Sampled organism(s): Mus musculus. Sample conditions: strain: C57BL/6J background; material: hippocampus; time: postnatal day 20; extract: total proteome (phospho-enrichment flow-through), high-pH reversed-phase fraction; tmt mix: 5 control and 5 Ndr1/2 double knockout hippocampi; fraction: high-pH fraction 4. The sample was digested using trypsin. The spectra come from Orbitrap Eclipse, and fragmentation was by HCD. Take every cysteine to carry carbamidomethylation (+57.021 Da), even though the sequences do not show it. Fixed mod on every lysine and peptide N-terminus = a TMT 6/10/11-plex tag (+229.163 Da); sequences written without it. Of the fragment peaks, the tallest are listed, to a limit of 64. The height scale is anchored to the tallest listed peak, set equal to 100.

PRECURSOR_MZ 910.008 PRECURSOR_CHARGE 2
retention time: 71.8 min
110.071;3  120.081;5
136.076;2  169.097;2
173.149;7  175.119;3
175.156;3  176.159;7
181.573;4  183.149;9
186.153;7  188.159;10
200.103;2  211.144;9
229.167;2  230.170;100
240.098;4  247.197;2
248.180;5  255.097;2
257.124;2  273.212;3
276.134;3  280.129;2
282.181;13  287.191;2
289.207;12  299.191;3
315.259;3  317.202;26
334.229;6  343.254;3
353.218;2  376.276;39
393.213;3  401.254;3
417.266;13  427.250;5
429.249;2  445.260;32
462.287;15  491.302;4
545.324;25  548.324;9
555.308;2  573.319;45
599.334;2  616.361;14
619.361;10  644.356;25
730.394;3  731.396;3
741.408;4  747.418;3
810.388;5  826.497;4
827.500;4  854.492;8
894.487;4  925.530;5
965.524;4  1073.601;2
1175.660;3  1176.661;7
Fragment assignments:
  230.170 cleaved tag
  573.319 b3
  376.276 y1
  445.260 b2
  317.202 b1
  545.324 a3
  644.356 b4
  616.361 a4
  282.181 int. APL
  417.266 a2
  289.207 a1
  619.361 y4
  183.149 int. PL-CO
  211.144 int. PL
  548.324 y3
  854.492 b6
  925.530 b7
  120.081 imm F
  427.250 b2-H2O
  965.524 y7
  491.302 y2
  827.500 a6 iso1
  894.487 y6
  826.497 a6
  741.408 b5
  1175.660 y9
  747.418 y5
  276.134 int. FQ
  730.394 y5-NH3
  429.249 int. PLAF
  257.124 int. QQ
  169.097 int. AP
  555.308 b3-H2O
  353.218 int. APLA
  200.103 int. QA
Call: SQQAPLAFQAGDK
Assignment confidence: high
Modified residues: only the fixed ones | Calculated mass: 1818.0041 Da | Matched intensity: 79% | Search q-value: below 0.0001 | From protein: Chondroitin sulfate proteoglycan 4 (Cspg4, Q8VHY0) | Organism: Mus musculus | Precursor neutral mass: 1818.001 Da | Order not fixed by the main ion series: none